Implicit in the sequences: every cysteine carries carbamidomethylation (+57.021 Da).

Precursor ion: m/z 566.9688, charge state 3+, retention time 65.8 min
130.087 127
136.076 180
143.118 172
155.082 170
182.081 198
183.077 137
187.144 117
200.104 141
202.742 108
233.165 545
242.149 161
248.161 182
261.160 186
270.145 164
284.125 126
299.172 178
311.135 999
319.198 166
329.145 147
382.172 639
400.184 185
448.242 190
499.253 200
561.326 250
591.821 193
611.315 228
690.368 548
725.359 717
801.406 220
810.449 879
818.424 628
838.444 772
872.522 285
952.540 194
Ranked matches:
1. EAQAVPATLQELEATK - almost certain
Modified residues: none; Calculated monoisotopic mass: 1697.8836 Da; Precursor mass error: +0.6 ppm; Backbone bonds with an ion: 9 of 15; Source protein: Plectin (Plec, Q9QXS1); Species: Mus musculus; Residues the ladder does not order: E1-Q3, P6-L9, T15-K16
Peaks accounted for:
  130.087 y1-17
  183.077 b2-18
  200.104 internal AQ
  242.149 internal LQ
  248.161 y2
  270.145 internal PAT
  299.172 internal QAV
  311.135 b3-18
  319.198 y3
  329.145 b3
  382.172 b4-18
  400.184 b4
  448.242 y4
  499.253 b5
  561.326 y5
  591.821 y11-18(2+)
  690.368 y6
  801.406 y7-17
  818.424 y7

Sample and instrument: The origin of the sample is Mus musculus. Sample conditions: material: soleus muscle fiber sarcoplasm, laser-microdissected; extract: tryptic digest. Digested with trypsin. Acquisition was done on Q Exactive.